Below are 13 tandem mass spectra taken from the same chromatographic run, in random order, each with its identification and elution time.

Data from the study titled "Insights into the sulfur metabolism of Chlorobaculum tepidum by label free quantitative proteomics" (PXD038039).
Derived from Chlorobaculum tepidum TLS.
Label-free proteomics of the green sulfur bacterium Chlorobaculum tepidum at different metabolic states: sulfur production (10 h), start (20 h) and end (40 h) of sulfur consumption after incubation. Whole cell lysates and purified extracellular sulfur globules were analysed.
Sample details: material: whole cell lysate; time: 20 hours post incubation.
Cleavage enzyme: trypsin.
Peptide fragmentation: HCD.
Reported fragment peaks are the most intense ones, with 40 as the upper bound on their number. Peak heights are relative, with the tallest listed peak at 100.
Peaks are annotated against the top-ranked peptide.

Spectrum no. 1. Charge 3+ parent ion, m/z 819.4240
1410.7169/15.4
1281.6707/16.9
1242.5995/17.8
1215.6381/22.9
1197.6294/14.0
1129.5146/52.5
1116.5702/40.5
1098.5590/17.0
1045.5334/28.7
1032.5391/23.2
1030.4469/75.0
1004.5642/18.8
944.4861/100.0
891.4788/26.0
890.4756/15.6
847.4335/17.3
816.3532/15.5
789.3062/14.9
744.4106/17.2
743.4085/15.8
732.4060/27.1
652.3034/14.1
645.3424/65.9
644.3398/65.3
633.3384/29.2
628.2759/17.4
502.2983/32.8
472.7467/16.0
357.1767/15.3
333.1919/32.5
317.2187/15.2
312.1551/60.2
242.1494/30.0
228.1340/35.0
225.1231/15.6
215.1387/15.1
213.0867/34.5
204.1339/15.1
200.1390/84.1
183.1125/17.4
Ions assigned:
  204.1339 y2
  225.1231 b2-NH3
  242.1494 b2
  312.1551 int. PDV
  317.2187 y3
  472.7467 y9++
  502.2983 y5
  628.2759 int. PDVMGQ
  633.3384 y6
  732.4060 y7
  847.4335 y8
  944.4861 y9
  1045.5334 y10
  1098.5590 y11-H2O
  1116.5702 y11
  1197.6294 y12-H2O
  1215.6381 y12
Possible identities:
1. IQNGWTDVDVIVATPDVMGQLGK | 99%
RT (min): 171.6

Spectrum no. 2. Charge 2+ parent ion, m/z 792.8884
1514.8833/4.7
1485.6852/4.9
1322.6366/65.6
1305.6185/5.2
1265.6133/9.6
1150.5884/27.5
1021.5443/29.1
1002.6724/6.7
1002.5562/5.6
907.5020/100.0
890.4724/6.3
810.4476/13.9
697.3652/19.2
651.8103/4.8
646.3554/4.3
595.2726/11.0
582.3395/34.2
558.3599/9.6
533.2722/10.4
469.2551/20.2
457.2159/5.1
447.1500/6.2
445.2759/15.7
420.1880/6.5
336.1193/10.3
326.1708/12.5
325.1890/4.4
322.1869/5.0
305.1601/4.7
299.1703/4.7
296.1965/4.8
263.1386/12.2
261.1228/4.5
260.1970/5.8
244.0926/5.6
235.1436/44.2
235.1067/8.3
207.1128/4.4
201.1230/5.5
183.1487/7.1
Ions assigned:
  235.1436 a2
  244.0926 int. EN
  263.1386 b2
  305.1601 y2-NH3
  322.1869 y2
  325.1890 int. NPL
  326.1708 int. PLD
  336.1193 int. YGD
  469.2551 y3
  582.3395 y4
  697.3652 y5
  810.4476 y6
  890.4724 y7-NH3
  907.5020 y7
  1021.5443 y8
  1150.5884 y9
  1265.6133 y10
  1305.6185 y11-NH3
  1322.6366 y11
  1485.6852 y12
Possible identities:
1. VYGDENPLDIFFR | 99%
RT (min): 178.0

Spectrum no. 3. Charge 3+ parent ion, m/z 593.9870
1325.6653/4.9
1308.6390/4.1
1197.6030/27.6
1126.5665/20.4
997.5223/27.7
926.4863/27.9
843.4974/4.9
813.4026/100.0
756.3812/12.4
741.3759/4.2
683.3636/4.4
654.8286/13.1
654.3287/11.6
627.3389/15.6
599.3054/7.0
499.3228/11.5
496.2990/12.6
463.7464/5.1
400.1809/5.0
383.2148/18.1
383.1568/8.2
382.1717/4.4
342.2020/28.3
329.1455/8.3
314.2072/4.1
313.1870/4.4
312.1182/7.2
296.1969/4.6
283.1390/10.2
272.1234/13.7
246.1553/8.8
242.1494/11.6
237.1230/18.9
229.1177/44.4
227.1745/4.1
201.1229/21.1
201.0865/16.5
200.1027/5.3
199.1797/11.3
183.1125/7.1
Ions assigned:
  199.1797 int. LL-CO
  200.1027 int. QA
  201.0865 int. AE
  201.1229 a2
  227.1745 int. LL
  229.1177 b2
  242.1494 int. LQ
  246.1553 y2
  272.1234 int. AEA
  313.1870 int. LQA
  314.2072 a3
  329.1455 int. QAE
  342.2020 b3
  383.2148 y3
  400.1809 int. QAEA
  463.7464 y8++
  496.2990 y4
  599.3054 y11++
  627.3389 y5
  654.3287 y12-H2O++
  654.8286 y12-H2O++ iso1
  756.3812 y6
  813.4026 y7
  926.4863 y8
  997.5223 y9
  1126.5665 y10
  1197.6030 y11
  1308.6390 y12-NH3
  1325.6653 y12
Possible identities:
1. IDLLQAEAIGEMIHAR | 99%
RT (min): 156.7

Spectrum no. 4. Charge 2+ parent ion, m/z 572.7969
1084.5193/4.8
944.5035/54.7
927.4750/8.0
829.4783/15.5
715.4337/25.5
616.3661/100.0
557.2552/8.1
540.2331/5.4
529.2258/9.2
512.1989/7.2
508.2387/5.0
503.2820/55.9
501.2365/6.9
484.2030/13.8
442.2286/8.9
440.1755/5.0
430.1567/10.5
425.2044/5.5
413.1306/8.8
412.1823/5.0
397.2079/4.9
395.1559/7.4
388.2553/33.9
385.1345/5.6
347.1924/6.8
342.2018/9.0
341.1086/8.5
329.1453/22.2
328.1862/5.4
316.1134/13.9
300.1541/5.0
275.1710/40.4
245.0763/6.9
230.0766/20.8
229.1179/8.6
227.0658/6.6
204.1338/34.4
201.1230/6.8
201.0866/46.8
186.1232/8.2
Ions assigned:
  186.1232 y2-H2O
  201.0866 b2
  201.1230 int. ID-CO
  204.1338 y2
  227.0658 int. ED-H2O
  229.1179 int. ID
  230.0766 int. DN
  245.0763 int. ED
  275.1710 y3
  300.1541 int. DLA
  316.1134 b3
  328.1862 int. VID
  329.1453 int. DNV
  342.2018 int. IDL
  388.2553 y4
  413.1306 b4-NH3
  430.1567 b4
  442.2286 int. DNVI
  503.2820 y5
  512.1989 b5-NH3
  529.2258 b5
  616.3661 y6
  715.4337 y7
  829.4783 y8
  927.4750 y9-NH3
  944.5035 y9
Possible identities:
1. AEDNVIDLAGK | 99%
RT (min): 85.6

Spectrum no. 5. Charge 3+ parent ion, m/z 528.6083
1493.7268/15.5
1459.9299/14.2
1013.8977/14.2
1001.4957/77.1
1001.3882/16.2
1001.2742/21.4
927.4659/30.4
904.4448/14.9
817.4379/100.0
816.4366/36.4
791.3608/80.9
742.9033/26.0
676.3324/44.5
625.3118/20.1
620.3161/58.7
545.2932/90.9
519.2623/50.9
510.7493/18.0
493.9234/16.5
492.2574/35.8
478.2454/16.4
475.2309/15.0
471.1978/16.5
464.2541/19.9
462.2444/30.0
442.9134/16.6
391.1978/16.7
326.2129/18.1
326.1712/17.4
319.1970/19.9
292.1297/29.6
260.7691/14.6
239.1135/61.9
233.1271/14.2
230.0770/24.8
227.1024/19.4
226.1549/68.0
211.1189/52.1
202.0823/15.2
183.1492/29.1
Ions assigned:
  202.0823 a2
  230.0770 b2
  319.1970 y3
  326.1712 int. PID
  545.2932 y5
  676.3324 y6
  791.3608 y7
  904.4448 y8
  1001.4957 y9
Possible identities:
1. NDKPKPIDMPETAK | 99%
RT (min): 58.9

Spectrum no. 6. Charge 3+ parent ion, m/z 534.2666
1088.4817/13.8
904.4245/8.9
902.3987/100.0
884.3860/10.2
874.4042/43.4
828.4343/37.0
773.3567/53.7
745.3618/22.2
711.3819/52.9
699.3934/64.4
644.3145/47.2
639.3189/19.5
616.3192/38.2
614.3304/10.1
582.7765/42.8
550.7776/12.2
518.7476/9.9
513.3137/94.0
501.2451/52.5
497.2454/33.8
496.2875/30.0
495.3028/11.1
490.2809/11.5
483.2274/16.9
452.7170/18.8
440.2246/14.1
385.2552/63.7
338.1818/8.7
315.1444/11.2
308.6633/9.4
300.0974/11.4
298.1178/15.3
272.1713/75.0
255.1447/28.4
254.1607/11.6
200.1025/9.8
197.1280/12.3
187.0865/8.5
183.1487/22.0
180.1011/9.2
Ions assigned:
  254.1607 b2
  255.1447 y2-NH3
  272.1713 y2
  315.1444 int. WQ
  385.2552 y3
  440.2246 b4
  495.3028 y4-H2O
  496.2875 y4-NH3
  497.2454 b5
  513.3137 y4
  616.3192 a6
  644.3145 b6
  699.3934 y5
  745.3618 a7
  773.3567 b7
  828.4343 y6
  874.4042 a8
  884.3860 b8-H2O
  902.3987 b8
  1088.4817 b9
Possible identities:
1. RPGEGFEEWQIPR | 99%
RT (min): 114.5

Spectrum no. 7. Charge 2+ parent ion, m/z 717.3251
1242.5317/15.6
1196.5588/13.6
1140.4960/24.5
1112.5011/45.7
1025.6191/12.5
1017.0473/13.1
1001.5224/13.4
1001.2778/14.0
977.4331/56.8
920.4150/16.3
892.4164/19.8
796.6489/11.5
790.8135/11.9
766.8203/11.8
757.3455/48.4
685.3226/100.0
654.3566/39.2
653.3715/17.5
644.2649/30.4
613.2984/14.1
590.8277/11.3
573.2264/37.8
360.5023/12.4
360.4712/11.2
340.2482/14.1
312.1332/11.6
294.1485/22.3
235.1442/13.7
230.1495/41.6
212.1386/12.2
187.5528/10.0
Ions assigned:
  230.1495 y2-CH4SO
  294.1485 y2
  312.1332 b3-NH3
  573.2264 b5
  613.2984 y5-CH4SO
  644.2649 b6
  685.3226 precursor-CH4SO++
  757.3455 b7
  892.4164 a8
  920.4150 b8
  977.4331 b9
  1112.5011 a10
  1140.4960 b10
Possible identities:
1. GRDEDALYGYM[Oxidation]K | 99%
RT (min): 61.2

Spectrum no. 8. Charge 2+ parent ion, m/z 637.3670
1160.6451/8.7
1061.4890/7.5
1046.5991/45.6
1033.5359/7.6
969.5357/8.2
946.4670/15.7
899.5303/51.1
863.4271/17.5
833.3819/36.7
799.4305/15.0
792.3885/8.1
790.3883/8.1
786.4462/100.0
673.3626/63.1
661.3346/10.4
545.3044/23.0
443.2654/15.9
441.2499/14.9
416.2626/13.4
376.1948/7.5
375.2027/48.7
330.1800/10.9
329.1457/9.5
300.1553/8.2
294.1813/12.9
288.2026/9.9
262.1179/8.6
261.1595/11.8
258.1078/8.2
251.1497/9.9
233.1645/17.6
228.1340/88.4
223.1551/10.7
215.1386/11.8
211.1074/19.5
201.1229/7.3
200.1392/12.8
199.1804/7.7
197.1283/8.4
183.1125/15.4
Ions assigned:
  200.1392 a2
  211.1074 b2-NH3
  228.1340 b2
  233.1645 int. FL-CO
  258.1078 int. QE
  261.1595 int. FL
  262.1179 int. NF
  288.2026 y2
  375.2027 b3
  416.2626 y3
  545.3044 y4
  673.3626 y5
  786.4462 y6
  899.5303 y7
  1046.5991 y8
  1160.6451 y9
Possible identities:
1. LNFLLQEQLR | 99%
RT (min): 134.1

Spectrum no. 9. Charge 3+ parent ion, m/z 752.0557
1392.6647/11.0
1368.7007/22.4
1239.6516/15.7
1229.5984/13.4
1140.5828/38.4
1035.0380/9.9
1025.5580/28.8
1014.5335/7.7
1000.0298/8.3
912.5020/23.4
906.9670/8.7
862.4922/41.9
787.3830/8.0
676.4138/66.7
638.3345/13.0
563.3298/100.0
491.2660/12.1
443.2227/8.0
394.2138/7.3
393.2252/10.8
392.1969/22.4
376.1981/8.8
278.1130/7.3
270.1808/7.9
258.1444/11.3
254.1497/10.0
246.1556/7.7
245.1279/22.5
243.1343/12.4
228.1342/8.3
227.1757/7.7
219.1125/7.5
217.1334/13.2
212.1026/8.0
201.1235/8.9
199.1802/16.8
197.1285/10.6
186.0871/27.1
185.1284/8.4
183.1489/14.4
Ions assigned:
  186.0871 b2
  199.1802 int. LL-CO
  201.1235 int. LS
  219.1125 int. FA
  227.1757 int. LL
  246.1556 y2
  258.1444 int. KE
  376.1981 y3-NH3
  393.2252 y3
  443.2227 b5
  563.3298 y5
  676.4138 y6
  862.4922 y7
  1025.5580 y8
  1035.0380 y18++
  1140.5828 y9
  1229.5984 b12
  1239.6516 y10
  1368.7007 y11
  1392.6647 b13
Possible identities:
1. NASGLLSDKEVDYWLGLFAR | 99%
RT (min): 183.3

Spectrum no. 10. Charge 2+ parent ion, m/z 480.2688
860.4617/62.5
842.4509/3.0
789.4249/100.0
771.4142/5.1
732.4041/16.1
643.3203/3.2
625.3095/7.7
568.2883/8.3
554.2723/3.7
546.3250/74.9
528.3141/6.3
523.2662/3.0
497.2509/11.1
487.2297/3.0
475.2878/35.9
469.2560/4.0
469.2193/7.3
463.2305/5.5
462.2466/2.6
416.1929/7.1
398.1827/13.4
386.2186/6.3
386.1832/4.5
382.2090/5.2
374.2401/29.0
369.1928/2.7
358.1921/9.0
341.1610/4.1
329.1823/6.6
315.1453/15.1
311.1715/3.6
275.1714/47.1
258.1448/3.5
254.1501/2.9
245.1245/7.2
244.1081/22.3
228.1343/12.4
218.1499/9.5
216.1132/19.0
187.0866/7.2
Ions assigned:
  216.1132 int. GW-CO
  218.1499 y2
  228.1343 b3
  244.1081 int. GW
  258.1448 y3-NH3
  275.1714 y3
  315.1453 int. AGW
  329.1823 int. ATVG
  358.1921 y7-NH3++
  374.2401 y4
  386.1832 int. AGWA
  416.1929 int. GWAT
  475.2878 y5
  528.3141 y6-H2O
  546.3250 y6
  568.2883 b6-H2O
  732.4041 y7
  771.4142 y8-H2O
  789.4249 y8
  842.4509 y9-H2O
  860.4617 y9
Possible identities:
1. VAGWATVGAK | 99%
RT (min): 73.6

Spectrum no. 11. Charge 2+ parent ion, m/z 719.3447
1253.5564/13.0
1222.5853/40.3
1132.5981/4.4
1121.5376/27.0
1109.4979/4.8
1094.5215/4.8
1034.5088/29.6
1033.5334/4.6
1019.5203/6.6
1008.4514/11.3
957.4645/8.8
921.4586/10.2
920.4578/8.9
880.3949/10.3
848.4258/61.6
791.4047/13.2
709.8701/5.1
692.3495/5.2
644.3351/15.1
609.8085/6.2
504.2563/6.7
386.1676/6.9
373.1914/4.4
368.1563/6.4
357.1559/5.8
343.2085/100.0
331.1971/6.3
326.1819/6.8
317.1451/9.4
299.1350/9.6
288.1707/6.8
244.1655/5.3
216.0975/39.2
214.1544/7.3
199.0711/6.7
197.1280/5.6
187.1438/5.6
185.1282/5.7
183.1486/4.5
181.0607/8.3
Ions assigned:
  199.0711 b2-NH3
  216.0975 b2
  299.1350 b3-H2O
  317.1451 b3
  326.1819 y3-NH3
  343.2085 y3
  386.1676 b4-H2O
  644.3351 y6
  791.4047 y7
  848.4258 y8
  1034.5088 y9
  1121.5376 y10
  1222.5853 y11
Possible identities:
1. SQTSWGFSVDPAR | 99%
RT (min): 109.2

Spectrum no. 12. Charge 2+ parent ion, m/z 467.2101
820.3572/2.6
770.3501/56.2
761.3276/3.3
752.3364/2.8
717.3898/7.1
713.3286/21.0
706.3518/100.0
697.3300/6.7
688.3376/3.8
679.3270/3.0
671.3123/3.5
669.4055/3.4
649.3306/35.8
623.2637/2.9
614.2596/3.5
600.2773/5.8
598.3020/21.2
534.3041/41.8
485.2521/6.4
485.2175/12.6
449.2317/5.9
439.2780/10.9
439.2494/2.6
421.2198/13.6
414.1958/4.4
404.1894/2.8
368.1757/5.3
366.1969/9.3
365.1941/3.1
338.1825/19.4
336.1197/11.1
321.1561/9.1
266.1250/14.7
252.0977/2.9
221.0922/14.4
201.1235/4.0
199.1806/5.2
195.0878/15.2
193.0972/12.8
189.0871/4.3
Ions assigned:
  193.0972 a2
  221.0922 b2
  321.1561 y2-NH3
  336.1197 b3
  338.1825 y2
  421.2198 y3-CH4SO
  485.2175 y3
  534.3041 y4-CH4SO
  598.3020 y4
  649.3306 y5-CH4SO
  706.3518 y6-CH4SO
  713.3286 y5
  752.3364 y6-H2O
  770.3501 y6
Possible identities:
1. YGDLM[Oxidation]YR | 99%
RT (min): 57.9

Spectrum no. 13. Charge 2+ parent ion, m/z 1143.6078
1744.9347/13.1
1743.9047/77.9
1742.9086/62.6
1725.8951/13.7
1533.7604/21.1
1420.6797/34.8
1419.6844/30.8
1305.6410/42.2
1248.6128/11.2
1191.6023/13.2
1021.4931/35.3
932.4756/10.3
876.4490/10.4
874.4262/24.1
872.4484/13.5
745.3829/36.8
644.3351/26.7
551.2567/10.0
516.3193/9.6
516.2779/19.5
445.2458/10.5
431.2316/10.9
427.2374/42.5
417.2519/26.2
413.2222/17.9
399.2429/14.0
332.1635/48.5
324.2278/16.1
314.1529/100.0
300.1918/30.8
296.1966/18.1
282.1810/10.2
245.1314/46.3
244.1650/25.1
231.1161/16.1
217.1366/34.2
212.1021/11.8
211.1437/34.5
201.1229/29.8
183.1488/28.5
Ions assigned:
  183.1488 int. PL-CO
  201.1229 int. LS
  211.1437 int. PL
  217.1366 a2
  244.1650 y2
  245.1314 b2
  282.1810 int. SIV-H2O
  300.1918 int. SIV
  314.1529 b3-H2O
  324.2278 int. PLL
  332.1635 b3
  417.2519 a4
  427.2374 b4-H2O
  445.2458 b4
  516.2779 y6
  644.3351 y8
  745.3829 y9
  874.4262 y10
  1021.4931 y11
  1191.6023 y13
  1248.6128 y14
  1305.6410 y15
  1419.6844 y16
  1420.6797 y16 iso1
  1742.9086 y19
  1743.9047 y19 iso1
Possible identities:
1. MLSIVPLLNGGGLFETGAGGSAPK | 99%
RT (min): 180.7